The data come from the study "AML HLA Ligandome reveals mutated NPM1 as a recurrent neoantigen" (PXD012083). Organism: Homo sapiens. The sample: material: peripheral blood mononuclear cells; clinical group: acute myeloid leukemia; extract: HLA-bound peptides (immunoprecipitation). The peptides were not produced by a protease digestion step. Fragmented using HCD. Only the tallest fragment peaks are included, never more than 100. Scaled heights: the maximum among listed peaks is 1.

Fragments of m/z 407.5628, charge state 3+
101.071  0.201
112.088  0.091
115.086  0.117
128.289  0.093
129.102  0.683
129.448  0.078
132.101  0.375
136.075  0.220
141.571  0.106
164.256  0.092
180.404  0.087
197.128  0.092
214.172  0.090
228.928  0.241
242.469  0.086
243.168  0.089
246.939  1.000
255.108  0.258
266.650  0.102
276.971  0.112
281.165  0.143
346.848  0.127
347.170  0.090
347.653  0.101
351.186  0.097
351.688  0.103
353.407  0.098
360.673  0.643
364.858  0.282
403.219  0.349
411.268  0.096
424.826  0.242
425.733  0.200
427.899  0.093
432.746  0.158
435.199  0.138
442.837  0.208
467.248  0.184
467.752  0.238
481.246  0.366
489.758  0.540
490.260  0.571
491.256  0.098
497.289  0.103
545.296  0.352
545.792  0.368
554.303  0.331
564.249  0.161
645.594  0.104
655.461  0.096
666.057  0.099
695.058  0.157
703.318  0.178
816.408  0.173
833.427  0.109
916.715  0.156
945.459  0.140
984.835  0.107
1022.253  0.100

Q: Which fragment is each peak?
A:
immonium Q 101.071
immonium R-17 112.088
y1 132.101
immonium Y 136.075
y2-17 243.168
b2-17 255.108
b5^2 360.673
b3 435.199
b7^2 481.246
b8^2 545.296
b4 564.249
b5-17 703.318
b6-17 816.408
b6 833.427

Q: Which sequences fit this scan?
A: DRYERLQKI - secure, 99%

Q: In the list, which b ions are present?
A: b3, b4, b5, b6, b7 and b8.

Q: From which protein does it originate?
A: CTP synthase 2 (CTPS2, Q9NRF8), residues 290 to 298.